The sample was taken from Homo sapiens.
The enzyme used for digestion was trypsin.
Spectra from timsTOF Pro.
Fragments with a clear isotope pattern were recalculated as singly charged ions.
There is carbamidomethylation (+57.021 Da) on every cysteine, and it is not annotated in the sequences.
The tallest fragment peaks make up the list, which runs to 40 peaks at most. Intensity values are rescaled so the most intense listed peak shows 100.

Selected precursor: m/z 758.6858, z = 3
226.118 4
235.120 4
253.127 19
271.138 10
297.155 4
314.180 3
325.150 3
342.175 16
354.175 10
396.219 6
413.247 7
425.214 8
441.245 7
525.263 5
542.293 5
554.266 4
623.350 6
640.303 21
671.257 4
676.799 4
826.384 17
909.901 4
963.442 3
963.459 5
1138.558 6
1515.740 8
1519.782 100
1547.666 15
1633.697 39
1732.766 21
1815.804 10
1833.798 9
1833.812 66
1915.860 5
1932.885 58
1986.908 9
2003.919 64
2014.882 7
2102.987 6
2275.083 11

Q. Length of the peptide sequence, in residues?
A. 21 residues long.

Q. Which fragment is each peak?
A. y2 253.13; y3 354.18; y6 640.30; y7 826.38; y8 963.44; y11++ 676.80; y14 1633.70; y15 1732.77; y16 1833.81; y17 1932.89; y18 2003.92; y19 2102.99; b3 271.14; b4 342.18; b5 441.25; b6 542.29; y2-H2O 235.12; y16-H2O 1815.80; y17-NH3 1915.86; y18-NH3 1986.91; b4-NH3 325.15; b6-NH3 525.26; b7-H2O 623.35; a4 314.18; a5 413.25

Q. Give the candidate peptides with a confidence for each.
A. GNVAVTVSGHTCQHWSAQTPH
Certainty: 0.98
Alternative assignments: none

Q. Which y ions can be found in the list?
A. y2, y3, y6, y7, y8, y11, y14, y15, y16, y17, y18 and y19.

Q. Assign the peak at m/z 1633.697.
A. The peak at m/z 1633.697 is assigned to y14, which represents the last 14 residues (SGHTCQHWSAQTPH), charge 1+.

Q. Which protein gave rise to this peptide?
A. Plasminogen (PLG, P00747), residues 285 to 305.

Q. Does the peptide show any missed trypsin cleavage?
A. No, none.